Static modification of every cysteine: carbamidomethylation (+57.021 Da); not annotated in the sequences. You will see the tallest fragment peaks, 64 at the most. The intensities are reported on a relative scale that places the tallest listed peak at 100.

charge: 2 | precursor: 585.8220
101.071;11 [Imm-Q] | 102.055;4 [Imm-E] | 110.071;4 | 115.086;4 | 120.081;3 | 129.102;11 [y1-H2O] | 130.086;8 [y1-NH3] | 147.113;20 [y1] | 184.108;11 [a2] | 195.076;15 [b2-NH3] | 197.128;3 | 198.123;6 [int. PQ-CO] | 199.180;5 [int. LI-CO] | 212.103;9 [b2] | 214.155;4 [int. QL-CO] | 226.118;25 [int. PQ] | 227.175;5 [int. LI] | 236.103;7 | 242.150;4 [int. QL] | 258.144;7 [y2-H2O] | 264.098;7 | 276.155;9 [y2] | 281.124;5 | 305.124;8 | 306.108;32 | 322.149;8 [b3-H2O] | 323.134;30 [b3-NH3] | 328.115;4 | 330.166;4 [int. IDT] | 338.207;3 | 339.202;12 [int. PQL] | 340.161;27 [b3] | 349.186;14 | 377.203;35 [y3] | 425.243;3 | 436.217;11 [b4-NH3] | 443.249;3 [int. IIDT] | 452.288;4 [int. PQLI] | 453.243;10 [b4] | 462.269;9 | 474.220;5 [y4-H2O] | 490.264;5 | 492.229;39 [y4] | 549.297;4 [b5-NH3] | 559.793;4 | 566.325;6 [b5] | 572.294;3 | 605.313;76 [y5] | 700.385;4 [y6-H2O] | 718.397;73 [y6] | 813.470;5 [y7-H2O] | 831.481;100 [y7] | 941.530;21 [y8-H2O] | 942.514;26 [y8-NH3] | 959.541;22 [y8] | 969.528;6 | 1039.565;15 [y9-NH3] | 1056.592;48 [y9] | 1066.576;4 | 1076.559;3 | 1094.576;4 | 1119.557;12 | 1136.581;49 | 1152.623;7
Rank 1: NPQLIIDTEK (high)
Calculated monoisotopic mass: 1169.6292 Da; Mass error: +0.2 ppm; Bonds covered: 9 of 9; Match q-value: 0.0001; Neutral mass: 1169.629 Da

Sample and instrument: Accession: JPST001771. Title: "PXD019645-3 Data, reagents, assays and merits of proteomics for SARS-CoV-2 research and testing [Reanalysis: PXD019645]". Experimental condition: material: cells. Proteins were subjected to digestion with trypsin. Run on Orbitrap Fusion Lumos.